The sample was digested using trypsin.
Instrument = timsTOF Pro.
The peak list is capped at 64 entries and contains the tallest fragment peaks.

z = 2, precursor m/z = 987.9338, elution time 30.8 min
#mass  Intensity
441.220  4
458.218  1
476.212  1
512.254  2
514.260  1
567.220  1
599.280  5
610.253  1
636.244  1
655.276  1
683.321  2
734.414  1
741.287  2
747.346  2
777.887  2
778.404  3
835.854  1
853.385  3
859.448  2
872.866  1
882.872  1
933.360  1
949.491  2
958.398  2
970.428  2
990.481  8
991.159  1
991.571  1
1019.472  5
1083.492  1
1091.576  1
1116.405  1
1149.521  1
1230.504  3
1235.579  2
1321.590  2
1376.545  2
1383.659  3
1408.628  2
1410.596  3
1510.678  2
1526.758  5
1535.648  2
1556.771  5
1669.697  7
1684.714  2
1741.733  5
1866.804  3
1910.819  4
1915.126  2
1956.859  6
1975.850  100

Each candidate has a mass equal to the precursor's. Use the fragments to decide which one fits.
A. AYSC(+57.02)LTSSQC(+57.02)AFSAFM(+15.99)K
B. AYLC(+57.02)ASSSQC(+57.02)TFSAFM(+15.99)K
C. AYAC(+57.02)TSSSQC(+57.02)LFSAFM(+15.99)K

C
Compare the matched b and y ions: 5 for A, 5 for B and 12 for C.

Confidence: 99%
Ions assigned: 441.220 (y3+), 512.254 (y4+), 567.220 (b5+), 599.280 (y5+), 636.244 (b6-H2O+), 741.287 (b7+), 859.448 (y7+), 1019.472 (y8+), 1116.405 (b10+), 1321.590 (y11+), 1376.545 (b12+), 1408.628 (y12+), 1669.697 (y14+)